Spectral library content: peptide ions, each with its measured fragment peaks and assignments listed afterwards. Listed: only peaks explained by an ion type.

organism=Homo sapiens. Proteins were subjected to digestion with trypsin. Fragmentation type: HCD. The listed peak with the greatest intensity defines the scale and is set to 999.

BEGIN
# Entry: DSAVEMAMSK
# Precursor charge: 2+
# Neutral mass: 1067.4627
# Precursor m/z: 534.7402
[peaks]
102.055 / 124 = imm(E)
129.102 / 585 = y1-H2O
130.086 / 297 = y1-NH3
143.118 / 292 = int(AV-CO)
147.113 / 499 = y1
171.113 / 192 = int(AV)
175.071 / 493 = a2
185.056 / 905 = b2-H2O
201.123 / 155 = int(VE-CO)
203.067 / 333 = b2
229.118 / 128 = int(VE)
234.145 / 401 = y2
256.093 / 999 = b3-H2O
274.103 / 475 = b3
332.128 / 167 = int(EMA)
365.185 / 304 = y3
373.169 / 92 = b4
431.195 / 103 = int(AVEM)
436.221 / 315 = y4
567.263 / 377 = y5
678.297 / 211 = y6-H2O
696.305 / 954 = y6
795.373 / 522 = y7
866.410 / 295 = y8
END
Confidence: 99%